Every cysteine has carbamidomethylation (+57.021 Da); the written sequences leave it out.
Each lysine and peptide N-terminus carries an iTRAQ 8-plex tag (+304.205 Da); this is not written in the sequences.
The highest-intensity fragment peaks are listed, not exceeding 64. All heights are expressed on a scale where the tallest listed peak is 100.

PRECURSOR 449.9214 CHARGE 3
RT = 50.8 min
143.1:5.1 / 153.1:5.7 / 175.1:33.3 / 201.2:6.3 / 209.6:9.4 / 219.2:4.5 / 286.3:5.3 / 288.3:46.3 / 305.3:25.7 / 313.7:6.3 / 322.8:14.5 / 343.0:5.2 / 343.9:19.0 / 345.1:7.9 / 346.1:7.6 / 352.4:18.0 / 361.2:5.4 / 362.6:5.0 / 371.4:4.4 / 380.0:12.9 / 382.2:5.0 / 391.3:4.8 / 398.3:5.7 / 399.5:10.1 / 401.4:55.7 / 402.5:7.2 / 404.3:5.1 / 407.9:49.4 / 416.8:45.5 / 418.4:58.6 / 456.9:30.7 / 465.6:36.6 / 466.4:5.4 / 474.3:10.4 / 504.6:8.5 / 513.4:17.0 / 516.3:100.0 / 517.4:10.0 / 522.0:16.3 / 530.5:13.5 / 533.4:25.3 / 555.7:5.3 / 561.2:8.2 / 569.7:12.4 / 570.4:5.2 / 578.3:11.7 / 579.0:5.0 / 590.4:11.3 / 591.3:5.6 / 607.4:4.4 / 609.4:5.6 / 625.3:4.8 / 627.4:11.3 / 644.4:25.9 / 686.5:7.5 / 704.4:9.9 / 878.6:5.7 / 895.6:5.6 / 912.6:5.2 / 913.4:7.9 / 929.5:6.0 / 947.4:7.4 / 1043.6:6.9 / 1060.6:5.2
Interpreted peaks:
- 516.3: y4
- 418.4: b1
- 401.4: y3
- 407.9: b5-H2O 2+
- 288.3: y2
- 416.8: b5 2+
- 465.6: y8 2+ or b6-H2O 2+
- 175.1: y1
- 456.9: y8-H2O 2+
- 644.4: y5
- 533.4: b2
- 343.9: b4-H2O 2+
- 522.0: b7-H2O 2+
- 322.8: y5 2+
- 380.0: y6 2+
- 578.3: b8-H2O 2+
- 627.4: y5-NH3
- 590.4: b3
- 474.3: b6 2+
- 399.5: y7-H2O 2+
- 517.4: y4 iso1
- 704.4: b4
- 686.5: b4-H2O
- 947.4: b6
- 402.5: y3 iso1
- 1043.6: b7-NH3
- 201.2: y3 2+
- 313.7: y5-H2O 2+
- 929.5: b6-H2O
- 591.3: b3 iso1
- 1060.6: b7
Putative peptide: LDGNQDLIR - very strong, 99%
Calculated monoisotopic mass: 1346.7461 Da
Explained intensity: 74%
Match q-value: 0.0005
Order not fixed by the main ion series: none

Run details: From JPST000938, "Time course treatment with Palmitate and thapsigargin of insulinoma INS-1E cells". Organism of origin: Rattus rattus. The sample: material: INS-1E insulinoma cells; strain: INS-1E. Protein digestion was performed with trypsin. Spectra were recorded on LTQ Orbitrap Velos using CID fragmentation. Fragments were measured at unit resolution, so match them within 0.5 m/z.